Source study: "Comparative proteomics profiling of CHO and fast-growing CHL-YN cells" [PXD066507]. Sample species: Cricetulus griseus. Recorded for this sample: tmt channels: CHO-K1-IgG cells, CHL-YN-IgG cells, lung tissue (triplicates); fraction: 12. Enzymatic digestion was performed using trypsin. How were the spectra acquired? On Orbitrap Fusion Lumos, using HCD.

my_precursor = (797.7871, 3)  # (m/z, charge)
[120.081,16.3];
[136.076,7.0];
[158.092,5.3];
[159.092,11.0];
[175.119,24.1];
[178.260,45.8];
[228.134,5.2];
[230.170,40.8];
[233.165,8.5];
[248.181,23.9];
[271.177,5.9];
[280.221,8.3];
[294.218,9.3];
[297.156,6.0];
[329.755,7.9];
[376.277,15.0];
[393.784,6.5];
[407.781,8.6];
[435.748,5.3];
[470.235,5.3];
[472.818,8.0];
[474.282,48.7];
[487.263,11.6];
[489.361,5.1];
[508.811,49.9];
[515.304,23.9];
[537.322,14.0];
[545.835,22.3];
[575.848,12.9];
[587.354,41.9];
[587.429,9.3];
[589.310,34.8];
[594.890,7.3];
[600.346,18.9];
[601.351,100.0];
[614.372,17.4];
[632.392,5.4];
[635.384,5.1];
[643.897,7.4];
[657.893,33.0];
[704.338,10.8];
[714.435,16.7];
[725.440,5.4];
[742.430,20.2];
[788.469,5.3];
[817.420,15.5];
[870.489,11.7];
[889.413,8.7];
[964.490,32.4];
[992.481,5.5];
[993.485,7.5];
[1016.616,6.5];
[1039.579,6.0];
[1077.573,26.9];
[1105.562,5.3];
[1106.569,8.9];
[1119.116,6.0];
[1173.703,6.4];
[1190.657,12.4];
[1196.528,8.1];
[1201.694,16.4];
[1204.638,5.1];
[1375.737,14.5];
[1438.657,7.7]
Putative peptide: [TMT6plex]-K[TMT6plex]VQSDGQIIFIDDWIR 0.99
Mods: a TMT 6/10/11-plex tag on the N-terminus and a TMT 6/10/11-plex tag on K1; Mass error: +1.3 ppm; Intensity explained: 57%; Bonds covered: 12 of 15; Observed mass: 2390.339 Da; Stretches of unproven order: V2-Q3, S4-D5, W14-I15
Marked peaks:
120.081  immonium F
158.092  y1-NH3
159.092  immonium W
175.119  y1
228.134  int. VQ
230.170  whole tag
271.177  y2-NH3
294.218  b1++
407.781  b3++
474.282  y3
508.811  b5++
537.322  b6++
587.429  b1
589.310  y4
601.351  b7++
657.893  b8++
704.338  y5
714.435  b9++
817.420  y6
964.490  y7
1016.616  b5
1077.573  y8
1173.703  a7
1190.657  y9
1201.694  b7
1375.737  y11